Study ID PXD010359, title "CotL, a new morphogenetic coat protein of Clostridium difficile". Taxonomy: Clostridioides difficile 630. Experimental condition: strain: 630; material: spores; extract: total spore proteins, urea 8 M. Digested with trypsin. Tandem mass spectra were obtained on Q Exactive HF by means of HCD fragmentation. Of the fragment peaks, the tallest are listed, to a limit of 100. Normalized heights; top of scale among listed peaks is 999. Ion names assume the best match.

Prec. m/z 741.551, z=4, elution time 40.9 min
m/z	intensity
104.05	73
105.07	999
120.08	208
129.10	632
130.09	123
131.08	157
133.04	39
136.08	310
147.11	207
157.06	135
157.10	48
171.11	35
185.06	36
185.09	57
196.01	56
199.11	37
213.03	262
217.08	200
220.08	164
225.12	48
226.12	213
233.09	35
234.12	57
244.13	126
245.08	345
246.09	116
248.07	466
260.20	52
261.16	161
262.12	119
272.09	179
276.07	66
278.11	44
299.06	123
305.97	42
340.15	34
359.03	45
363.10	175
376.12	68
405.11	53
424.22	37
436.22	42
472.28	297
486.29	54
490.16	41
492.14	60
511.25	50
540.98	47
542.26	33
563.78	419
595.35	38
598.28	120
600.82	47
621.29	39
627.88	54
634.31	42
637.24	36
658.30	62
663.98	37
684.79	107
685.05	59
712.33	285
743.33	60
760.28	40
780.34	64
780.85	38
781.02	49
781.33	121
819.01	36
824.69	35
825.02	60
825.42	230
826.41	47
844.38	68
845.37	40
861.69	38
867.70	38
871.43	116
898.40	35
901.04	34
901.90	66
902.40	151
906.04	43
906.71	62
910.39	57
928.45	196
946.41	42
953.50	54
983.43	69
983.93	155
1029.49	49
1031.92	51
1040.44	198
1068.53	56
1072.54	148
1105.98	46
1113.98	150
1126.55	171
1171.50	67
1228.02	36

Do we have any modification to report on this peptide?
Yes, it bears carbamidomethylation on C2 and carbamidomethylation on C15.

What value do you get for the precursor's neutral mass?
2962.175 Da; that is (m/z − 1.00728) times 4.

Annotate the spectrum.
{"y1": 147.11, "y2": 261.16, "y2++": 131.08, "y3": 424.22, "y4": 511.25, "y5": 598.28, "y6": 712.33, "y7": 825.42, "y8": 953.50, "y9": 1068.53, "y11++": 658.30, "y13++": 780.34, "y14++": 844.38, "y15++": 901.90, "y16++": 983.43, "y17++": 1040.44, "y18++": 1113.98, "y19+++": 781.02, "y20+++": 824.69, "y21+++": 867.70, "y22+++": 906.04, "b2": 248.07, "b3": 363.10, "b4": 492.14, "b12++": 760.28, "y1-H2O": 129.10, "y1-NH3": 130.09, "y2-NH3": 244.13, "y17-NH3++": 1031.92, "y20-NH3++": 1228.02, "a2": 220.08, "internal DEM": 376.12, "internal C[Carbamidomethyl]DE": 405.11, "internal DEMN": 490.16, "imm(M)": 104.05, "imm(F)": 120.08, "imm(C(cam))": 133.04, "imm(Y)": 136.08, "y16++ M+1": 983.93}

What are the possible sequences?
SC[Carbamidomethyl]DEMNFNYDKDESC[Carbamidomethyl]DKINSSYNK (0.99)
Likely also present: ELDPTGPC[Carbamidomethyl]QPIEK [z=2] - y4 486.29, y7 871.43, y8 928.45, y10 1126.55